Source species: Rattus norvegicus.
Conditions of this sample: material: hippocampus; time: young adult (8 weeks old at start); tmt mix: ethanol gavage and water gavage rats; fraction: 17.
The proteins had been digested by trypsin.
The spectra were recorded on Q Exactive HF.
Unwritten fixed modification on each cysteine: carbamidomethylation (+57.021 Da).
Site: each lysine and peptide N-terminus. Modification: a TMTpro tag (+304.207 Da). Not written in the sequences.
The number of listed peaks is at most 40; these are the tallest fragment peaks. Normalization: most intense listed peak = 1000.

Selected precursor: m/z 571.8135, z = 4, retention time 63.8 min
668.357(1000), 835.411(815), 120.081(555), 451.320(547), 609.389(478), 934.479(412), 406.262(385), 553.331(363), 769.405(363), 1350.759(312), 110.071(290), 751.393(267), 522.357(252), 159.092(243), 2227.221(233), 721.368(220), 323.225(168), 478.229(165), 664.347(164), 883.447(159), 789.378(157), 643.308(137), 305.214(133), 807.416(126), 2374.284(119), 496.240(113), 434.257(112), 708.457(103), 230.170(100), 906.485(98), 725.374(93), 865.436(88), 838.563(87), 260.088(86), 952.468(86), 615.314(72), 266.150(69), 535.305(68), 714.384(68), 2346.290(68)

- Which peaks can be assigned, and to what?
  835.411 b5 | 120.081 immonium F | 451.320 y1 | 609.389 y3 | 934.479 b6 | 406.262 a1 | 1350.759 y10 | 522.357 y2 | 721.368 b4 | 664.347 b3 | 643.308 internal-PPAETF | 305.214 intact tag | 807.416 a5 | 496.240 internal-PPAET | 434.257 b1 | 708.457 y4 | 906.485 a6 | 266.150 internal-PPA | 535.305 b2

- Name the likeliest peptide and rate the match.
  ETEGNVPPAETFVSAK (prob. 0.99)

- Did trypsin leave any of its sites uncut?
  No.

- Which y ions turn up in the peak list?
  y1, y2, y3, y4 and y10.

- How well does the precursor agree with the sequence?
  Theoretical m/z 571.8134; mass error +0.2 ppm.